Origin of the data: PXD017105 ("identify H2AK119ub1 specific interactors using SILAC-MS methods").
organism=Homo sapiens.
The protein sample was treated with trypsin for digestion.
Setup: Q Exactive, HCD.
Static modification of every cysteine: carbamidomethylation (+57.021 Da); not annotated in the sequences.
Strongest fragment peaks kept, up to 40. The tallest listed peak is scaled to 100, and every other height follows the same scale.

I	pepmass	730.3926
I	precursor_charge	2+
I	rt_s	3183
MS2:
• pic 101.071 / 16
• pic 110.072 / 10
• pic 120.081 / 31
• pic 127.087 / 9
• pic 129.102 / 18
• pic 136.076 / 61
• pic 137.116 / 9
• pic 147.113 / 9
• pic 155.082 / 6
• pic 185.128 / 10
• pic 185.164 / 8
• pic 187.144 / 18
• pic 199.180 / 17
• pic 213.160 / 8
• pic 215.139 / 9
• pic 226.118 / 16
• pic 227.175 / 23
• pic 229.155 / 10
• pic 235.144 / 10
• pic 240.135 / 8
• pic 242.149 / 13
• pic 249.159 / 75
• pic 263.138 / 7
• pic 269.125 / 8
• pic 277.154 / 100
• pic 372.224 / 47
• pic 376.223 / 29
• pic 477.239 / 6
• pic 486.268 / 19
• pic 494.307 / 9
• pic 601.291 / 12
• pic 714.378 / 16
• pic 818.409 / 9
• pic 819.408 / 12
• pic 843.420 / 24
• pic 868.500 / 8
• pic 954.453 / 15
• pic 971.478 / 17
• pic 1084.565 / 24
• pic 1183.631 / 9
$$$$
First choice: IYVLQELDNPGAK [99%]
Bond coverage: 9 of 12; Protein match: X-ray repair cross-complementing protein 6 (XRCC6, P12956); Location: 102-114; Observed mass: 1458.771 Da; Cleavage: one end was not made by the enzyme; Order not shown by the fragments: I1-Y2, P10-A12
Ion assignments: 101.071 Q immonium, 127.087 int(PG-CO), 129.102 y1-H2O+, 136.076 Y immonium, 147.113 y1+, 155.082 int(PG), 185.164 int(VL-CO), 213.160 int(VL), 226.118 int(PGA), 235.144 int(YV-CO), 242.149 int(LQ), 249.159 a2+, 263.138 int(YV), 269.125 int(NPG), 277.154 b2+, 372.224 y4+, 376.223 b3+, 477.239 y9-H2O++, 486.268 y5+, 601.291 y6+, 714.378 y7+, 843.420 y8+, 954.453 y9-NH3+, 971.478 y9+, 1084.565 y10+, 1183.631 y11+